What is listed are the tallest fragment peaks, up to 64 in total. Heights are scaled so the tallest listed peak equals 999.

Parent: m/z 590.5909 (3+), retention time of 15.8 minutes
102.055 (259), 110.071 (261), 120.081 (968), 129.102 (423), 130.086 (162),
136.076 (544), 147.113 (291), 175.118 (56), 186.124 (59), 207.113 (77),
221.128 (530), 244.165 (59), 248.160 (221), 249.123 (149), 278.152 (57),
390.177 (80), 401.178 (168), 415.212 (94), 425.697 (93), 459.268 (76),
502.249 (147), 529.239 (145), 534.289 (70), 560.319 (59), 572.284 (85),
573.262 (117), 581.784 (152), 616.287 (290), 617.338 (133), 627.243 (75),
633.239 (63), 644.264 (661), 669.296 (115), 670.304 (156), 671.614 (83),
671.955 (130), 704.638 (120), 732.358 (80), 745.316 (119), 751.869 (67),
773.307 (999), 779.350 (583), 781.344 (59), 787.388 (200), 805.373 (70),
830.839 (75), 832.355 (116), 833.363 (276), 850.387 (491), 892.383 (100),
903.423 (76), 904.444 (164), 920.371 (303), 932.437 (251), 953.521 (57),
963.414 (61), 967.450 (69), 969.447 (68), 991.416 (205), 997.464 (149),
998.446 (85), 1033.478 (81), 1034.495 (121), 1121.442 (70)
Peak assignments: y1 147.113, y2 278.152, y3 415.212, y4 502.249, y5 616.287, y6 779.350, y6²⁺ 390.177, y7 850.387, y7²⁺ 425.697, y8 997.464, b3 401.178, b4 529.239, b5 644.264, b6 773.307, b7 920.371, b8 991.416, y1-H2O 129.102, y1-NH3 130.086, y7-NH3 833.363, b5-NH3 627.243, a7 892.383, a8 963.414, Imm-E 102.055, Imm-H 110.071, Imm-F 120.081, Imm-Y 136.076
Interpretation: REDQDEFAYNSHMK - almost certain
PTMs: none
Error: +1.9 ppm
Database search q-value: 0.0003
Protein's organism: Cellulophaga lytica
Neutral mass: 1768.751 Da
Peptide ends: one end was not made by the enzyme

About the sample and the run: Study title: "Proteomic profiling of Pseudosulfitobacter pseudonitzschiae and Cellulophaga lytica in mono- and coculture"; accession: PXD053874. Species listed for the study: Cellulophaga lytica and Pseudosulfitobacter pseudonitzschiae. The sample: material: cells from agar colonies; medium: RMAR agar (1.2% agar). Digestion of the proteins employed trypsin. Recorded with HCD fragmentation (instrument: Orbitrap Exploris 480).